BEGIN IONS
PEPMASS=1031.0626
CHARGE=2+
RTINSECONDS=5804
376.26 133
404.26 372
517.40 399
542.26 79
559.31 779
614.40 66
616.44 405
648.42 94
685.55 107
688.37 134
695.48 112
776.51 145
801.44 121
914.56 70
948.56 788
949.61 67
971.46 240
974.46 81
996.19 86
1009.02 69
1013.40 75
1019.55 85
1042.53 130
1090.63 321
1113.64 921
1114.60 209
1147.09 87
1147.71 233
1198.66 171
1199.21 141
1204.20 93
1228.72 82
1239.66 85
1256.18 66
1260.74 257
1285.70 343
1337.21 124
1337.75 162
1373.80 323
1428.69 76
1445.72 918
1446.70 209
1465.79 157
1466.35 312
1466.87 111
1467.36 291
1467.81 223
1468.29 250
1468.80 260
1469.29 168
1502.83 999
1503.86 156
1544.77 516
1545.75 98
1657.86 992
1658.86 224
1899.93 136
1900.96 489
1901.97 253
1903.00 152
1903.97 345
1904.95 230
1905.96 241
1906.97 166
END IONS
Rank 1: [TMTpro]-VLVC[Carbamidomethyl]GDAAGLLEPWTR
ID confidence: 99%
Modified residues: a TMTpro tag on the N-terminus and carbamidomethylation on C4
Calculated monoisotopic mass: 2060.1049 Da
Explained intensity: 67%
Cleavages seen: 12 of 15
Protein's organism: Streptomyces formicae
Residues the ladder does not order: P13-R16
Peak labels: {"376.26": "a1", "404.26": "b1", "517.40": "b2", "542.26": "y4-17", "559.31": "y4", "616.44": "b3", "688.37": "y5", "776.51": "b4", "801.44": "y6", "914.56": "y7", "948.56": "b6", "949.61": "b6 isotope", "971.46": "y8", "1019.55": "b7", "1042.53": "y9", "1090.63": "b8", "1113.64": "y10", "1114.60": "y10 isotope", "1147.71": "b9", "1228.72": "y11", "1260.74": "b10", "1285.70": "y12", "1373.80": "b11", "1428.69": "y13-17", "1445.72": "y13", "1446.70": "y13 isotope", "1502.83": "b12", "1503.86": "b12 isotope", "1544.77": "y14", "1545.75": "y14 isotope", "1657.86": "y15", "1658.86": "y15 isotope"}

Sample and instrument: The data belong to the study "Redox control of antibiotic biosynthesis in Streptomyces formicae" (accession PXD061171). Taxonomy: Streptomyces formicae. Conditions of this sample: material: whole-cell biomass; medium: SFM agar; time: 5 days growth. The proteins underwent trypsin digestion. Acquisition: CID on Orbitrap Eclipse. Fragment tolerance: 0.5 m/z.